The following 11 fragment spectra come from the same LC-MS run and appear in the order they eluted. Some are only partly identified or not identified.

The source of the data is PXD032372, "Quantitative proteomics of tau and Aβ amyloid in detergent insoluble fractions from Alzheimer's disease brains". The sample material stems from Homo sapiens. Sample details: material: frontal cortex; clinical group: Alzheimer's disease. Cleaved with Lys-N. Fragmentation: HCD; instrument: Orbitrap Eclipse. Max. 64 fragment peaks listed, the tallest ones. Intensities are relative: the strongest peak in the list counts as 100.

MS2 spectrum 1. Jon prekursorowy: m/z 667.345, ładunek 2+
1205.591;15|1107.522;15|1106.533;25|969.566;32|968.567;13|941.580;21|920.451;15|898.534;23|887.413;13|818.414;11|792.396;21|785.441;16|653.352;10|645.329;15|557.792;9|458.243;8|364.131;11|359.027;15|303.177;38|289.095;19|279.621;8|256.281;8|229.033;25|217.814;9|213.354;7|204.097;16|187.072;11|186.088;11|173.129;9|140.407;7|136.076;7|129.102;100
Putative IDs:
1. KVDAQFGGIDQR - very strong
Intensity explained: 23%
Protein match: Tyrosine--tRNA ligase, cytoplasmic (YARS1, P54577)
Protein's organism: Homo sapiens
What each peak is:
y2	303.177
y10	1106.533
y7	792.396
y8	920.451
y11	1205.591
y6	645.329

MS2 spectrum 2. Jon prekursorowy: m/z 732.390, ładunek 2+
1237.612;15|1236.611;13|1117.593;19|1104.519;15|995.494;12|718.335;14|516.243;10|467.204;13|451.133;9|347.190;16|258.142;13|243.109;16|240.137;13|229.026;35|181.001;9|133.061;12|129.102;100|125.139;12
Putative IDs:
1. KVLEYLNQEKAE - strong
Intensity explained: 22%
Protein match: Secretogranin-2 (SCG2, P13521)
Protein's organism: Homo sapiens
What each peak is:
b9	1117.593
y3	347.190
y10 13C	1237.612
y6	718.335
y10	1236.611

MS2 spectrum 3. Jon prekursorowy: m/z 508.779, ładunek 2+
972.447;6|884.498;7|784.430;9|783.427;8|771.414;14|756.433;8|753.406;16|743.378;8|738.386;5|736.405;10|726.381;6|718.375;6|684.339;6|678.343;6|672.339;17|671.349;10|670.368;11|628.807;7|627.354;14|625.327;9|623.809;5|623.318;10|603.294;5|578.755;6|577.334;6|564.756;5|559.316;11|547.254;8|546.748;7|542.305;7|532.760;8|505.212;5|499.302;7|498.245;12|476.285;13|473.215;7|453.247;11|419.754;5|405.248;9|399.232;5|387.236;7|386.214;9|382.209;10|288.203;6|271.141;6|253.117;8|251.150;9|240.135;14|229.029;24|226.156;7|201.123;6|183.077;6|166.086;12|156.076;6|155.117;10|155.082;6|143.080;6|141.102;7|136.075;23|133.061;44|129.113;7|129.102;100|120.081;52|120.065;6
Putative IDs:
1. KGAVWGATLN - strong
Intensity explained: 18%
Protein match: Serine-threonine kinase receptor-associated protein (STRAP, Q9Y3F4)
Protein's organism: Homo sapiens
What each peak is:
y1	133.061
b8-H2O	753.406
b3-NH3	240.135
b8	771.414
b7	670.368
b8++	386.214
y7-NH3	743.378
b5	542.305
b9	884.498

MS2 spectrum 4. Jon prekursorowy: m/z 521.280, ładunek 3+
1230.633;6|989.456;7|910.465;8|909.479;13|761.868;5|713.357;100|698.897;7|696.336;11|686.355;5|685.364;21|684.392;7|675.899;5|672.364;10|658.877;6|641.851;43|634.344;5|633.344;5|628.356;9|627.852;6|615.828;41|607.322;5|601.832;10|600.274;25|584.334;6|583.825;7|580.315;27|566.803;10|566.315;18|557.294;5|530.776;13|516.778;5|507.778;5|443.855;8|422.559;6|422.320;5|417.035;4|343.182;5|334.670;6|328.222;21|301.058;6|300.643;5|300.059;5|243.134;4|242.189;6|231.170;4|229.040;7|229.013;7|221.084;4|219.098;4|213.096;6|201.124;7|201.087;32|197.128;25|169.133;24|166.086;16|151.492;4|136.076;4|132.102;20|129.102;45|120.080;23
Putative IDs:
1. KLTGM(+15.99)ERDLVAIEA - strong
Intensity explained: 19%
Protein match: Spectrin beta chain, non-erythrocytic 1 (SPTBN1, Q01082)
Protein's organism: Homo sapiens
What each peak is:
b11++	615.828
y2-H2O	201.087
b10++	580.315
b9++	530.776
b12++	672.364
b11	1230.633
b2	242.189
b11-NH3++	607.322
y2	219.098
Another precursor seems to contribute: KGGQDNIPVL, 2+, precursor 520.79. Ions: y1 132.102, y2 231.170, y3 328.222, b6 600.274, b7 713.357, b9 909.479

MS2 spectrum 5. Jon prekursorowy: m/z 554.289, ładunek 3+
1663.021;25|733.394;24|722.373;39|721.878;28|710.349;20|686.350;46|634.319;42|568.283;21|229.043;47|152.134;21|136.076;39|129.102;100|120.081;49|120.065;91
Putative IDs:
1. KNLDYVATSIHEAVT - strong
Intensity explained: 41%
Protein match: Aspartate aminotransferase, cytoplasmic (GOT1, P17174)
Protein's organism: Homo sapiens
What each peak is:
y1	120.065
b12++	686.350
b5	634.319
imm Y	136.076
b6	733.394

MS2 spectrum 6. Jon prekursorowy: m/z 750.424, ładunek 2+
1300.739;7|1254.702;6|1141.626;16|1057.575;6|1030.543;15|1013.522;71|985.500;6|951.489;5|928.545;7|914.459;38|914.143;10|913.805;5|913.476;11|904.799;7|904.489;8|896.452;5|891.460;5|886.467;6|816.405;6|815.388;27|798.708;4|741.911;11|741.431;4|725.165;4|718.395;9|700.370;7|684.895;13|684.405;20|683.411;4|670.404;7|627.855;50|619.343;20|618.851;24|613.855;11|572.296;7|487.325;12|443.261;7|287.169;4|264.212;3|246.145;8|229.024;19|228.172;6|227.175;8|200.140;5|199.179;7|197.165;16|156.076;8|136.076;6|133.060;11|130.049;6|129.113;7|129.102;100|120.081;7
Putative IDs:
1. KASGVEGADVVKLLN - very strong
Intensity explained: 55%
Protein match: Hexokinase-1 (HK1, P19367)
Protein's organism: Homo sapiens
What each peak is:
b11	1013.522
b13++	627.855
b10	914.459
b9	815.388
b13-H2O++	618.851
b13-NH3++	619.343
b14++	684.405
b12	1141.626
y4	487.325
precursor-NH3++	741.911
y1	133.060
y2	246.145
int LL	227.175
b8	700.370
b6	572.296
y9	928.545
b5	443.261
int LL-CO	199.179
y10	1057.575
a10	886.467
int VK	228.172
b13	1254.702
b2	200.140
b10-H2O	896.452
b3	287.169
precursor-H2O++	741.431

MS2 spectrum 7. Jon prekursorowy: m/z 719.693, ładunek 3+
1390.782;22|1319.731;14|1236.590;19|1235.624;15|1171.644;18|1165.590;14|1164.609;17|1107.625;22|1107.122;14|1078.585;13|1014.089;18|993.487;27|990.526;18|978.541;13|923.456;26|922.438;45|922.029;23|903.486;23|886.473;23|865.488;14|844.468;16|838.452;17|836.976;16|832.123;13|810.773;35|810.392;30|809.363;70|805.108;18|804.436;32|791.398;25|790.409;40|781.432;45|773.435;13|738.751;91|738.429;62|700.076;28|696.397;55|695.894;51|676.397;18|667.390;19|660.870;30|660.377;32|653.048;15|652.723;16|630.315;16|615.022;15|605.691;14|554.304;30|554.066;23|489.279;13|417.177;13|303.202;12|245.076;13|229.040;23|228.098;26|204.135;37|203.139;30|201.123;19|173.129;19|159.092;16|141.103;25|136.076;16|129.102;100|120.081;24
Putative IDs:
1. KTFGC(+57.02)GSAIASSSLATEWVKG - strong
Intensity explained: 25%
Protein match: Iron-sulfur cluster assembly enzyme ISCU (ISCU, Q9H1K1)
Protein's organism: Homo sapiens
What each peak is:
b8	809.363
b9	922.438
y7	790.409
y2	204.135
b10	993.487
imm F	120.081
y8-NH3	886.473
y8	903.486
b13-H2O	1236.590
y9	990.526
y11	1164.609
imm W	159.092
y12	1235.624
y4	489.279
int TEW	417.177
y3	303.202

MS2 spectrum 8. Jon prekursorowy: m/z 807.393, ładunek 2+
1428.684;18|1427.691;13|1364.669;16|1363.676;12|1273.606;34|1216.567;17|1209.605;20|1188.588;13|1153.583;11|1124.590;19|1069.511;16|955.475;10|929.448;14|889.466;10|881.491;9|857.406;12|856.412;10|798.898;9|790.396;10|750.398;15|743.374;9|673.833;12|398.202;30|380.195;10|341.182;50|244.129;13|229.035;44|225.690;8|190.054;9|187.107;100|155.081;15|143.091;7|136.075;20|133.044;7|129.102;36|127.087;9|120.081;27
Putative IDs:
1. (+42.01)-M(+15.99)DAPRQVVNFGPGPA - very strong
Intensity explained: 65%
Protein match: Phosphoserine aminotransferase (PSAT1, Q9Y617)
Protein's organism: Homo sapiens
What each peak is:
y2	187.107
y4	341.182
b11	1273.606
y5	398.202
imm F	120.081
b11-CH4SO	1209.605
y11-NH3	1124.590
b13 13C	1428.684
b10	1216.567
b13-CH4SO 13C	1364.669
b9	1069.511
int GP	155.081
y3	244.129
b13	1427.691
a10	1188.588
b13-CH4SO	1363.676
b8	955.475
b7	856.412
b1	190.054
int GP-CO	127.087

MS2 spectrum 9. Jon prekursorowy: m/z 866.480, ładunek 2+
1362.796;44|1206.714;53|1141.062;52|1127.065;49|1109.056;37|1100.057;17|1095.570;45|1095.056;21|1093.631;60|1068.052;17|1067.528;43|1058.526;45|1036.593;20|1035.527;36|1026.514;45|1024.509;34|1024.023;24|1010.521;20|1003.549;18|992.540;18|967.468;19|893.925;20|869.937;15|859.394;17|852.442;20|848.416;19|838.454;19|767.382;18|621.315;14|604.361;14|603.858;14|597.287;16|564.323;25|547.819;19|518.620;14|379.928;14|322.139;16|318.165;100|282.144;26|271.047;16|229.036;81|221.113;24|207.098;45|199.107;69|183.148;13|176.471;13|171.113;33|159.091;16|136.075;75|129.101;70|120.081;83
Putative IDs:
1. KVLPVGDEVVGIVGYTS - strong
Intensity explained: 23%
Protein match: 5'-nucleotidase (NT5E, P21589)
Protein's organism: Homo sapiens
What each peak is:
imm Y	136.075
b11	1093.631
b12	1206.714
y2	207.098
b14	1362.796
b10	1036.593
b8	838.454
int GYT	322.139
int PVGDEV	597.287
b12++ 13C	604.361
y6-H2O	621.315
b12++	603.858

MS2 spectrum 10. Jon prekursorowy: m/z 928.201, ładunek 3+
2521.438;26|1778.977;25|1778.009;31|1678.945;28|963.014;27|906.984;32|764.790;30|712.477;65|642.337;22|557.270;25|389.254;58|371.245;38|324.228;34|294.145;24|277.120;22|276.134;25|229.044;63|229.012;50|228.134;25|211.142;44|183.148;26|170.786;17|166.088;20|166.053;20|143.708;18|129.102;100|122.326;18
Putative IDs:
1. KFIPLIPIPERTTKPYPADIVVQF - weak
What each peak is:
b6	712.477
b3	389.254
b3-H2O	371.245
int IPL	324.228
y2-H2O	276.134
y2	294.145
y2-NH3	277.120
y1	166.088

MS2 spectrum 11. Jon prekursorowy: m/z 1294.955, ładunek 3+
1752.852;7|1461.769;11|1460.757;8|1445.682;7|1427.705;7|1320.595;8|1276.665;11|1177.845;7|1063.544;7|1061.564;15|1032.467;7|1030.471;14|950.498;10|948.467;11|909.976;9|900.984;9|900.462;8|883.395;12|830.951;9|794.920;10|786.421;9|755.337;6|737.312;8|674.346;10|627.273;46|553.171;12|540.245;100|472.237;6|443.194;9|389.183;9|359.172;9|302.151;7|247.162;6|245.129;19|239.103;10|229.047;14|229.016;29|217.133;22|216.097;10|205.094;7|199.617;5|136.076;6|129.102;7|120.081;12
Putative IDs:
1. KDLDKANYLSQALQAGTVWVNC(+57.02)YDVFGAQSPFGGY - strong
Intensity explained: 74%
Protein match: Aldehyde dehydrogenase, mitochondrial (ALDH2, P05091)
Protein's organism: Homo sapiens
What each peak is:
y5	540.245
y6	627.273
int PF-CO	217.133
int PF	245.129
b9	1061.564
y10	1030.471
imm F	120.081
y9	883.395
int NC(+57.02)YD	553.171
b13 13C	1461.769
b8	948.467
b11	1276.665
b18-NH3++	950.498
y2	239.103
b14++	794.920
int SQ	216.097
b12++	674.346
int PFGG	359.172
int SPFG	389.183
y4	443.194
b14-NH3++	786.421
b13	1460.757
b17-H2O++	900.462
y7-H2O	737.312
int PFG	302.151
y7	755.337
imm Y	136.076
b4	472.237